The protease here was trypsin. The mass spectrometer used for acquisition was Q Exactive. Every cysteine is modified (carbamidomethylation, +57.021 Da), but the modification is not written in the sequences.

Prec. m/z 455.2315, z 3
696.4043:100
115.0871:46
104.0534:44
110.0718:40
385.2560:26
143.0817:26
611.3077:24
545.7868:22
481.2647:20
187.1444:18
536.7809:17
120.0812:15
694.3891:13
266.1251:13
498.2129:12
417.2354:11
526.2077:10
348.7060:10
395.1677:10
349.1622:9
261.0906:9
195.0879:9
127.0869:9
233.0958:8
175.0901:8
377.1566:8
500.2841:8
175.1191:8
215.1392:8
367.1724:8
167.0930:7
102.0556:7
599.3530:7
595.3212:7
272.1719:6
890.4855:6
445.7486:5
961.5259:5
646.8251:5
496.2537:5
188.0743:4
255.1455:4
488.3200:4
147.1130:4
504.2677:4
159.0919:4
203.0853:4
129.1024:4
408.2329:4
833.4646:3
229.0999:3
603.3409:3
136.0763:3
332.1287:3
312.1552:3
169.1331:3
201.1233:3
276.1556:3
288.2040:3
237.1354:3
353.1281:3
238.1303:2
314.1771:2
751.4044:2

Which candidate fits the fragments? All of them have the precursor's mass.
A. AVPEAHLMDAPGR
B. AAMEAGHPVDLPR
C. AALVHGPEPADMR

Answer: B
The b and y ions that match come to 2 for A, 17 for B and 4 for C.

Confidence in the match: 99%
Fragment assignments:
102.0556  E immonium
104.0534  M immonium
110.0718  H immonium
115.0871  a2
143.0817  b2
167.0930  internal GH-CO
175.0901  internal AM-CO
175.1191  y1
195.0879  internal GH
203.0853  internal AM
233.0958  internal ME-CO
255.1455  y2-NH3
261.0906  internal ME
266.1251  internal AGH
272.1719  y2
312.1552  internal PVD
332.1287  internal AME
348.7060  y6^2
385.2560  y3
395.1677  internal EAGH
408.2329  y7-H2O^2
417.2354  y7^2
445.7486  y8^2
481.2647  y9^2
500.2841  y4
536.7809  y10-H2O^2
545.7868  y10^2
599.3530  y5
611.3077  y11^2
646.8251  y12^2
696.4043  y6
833.4646  y7
890.4855  y8
961.5259  y9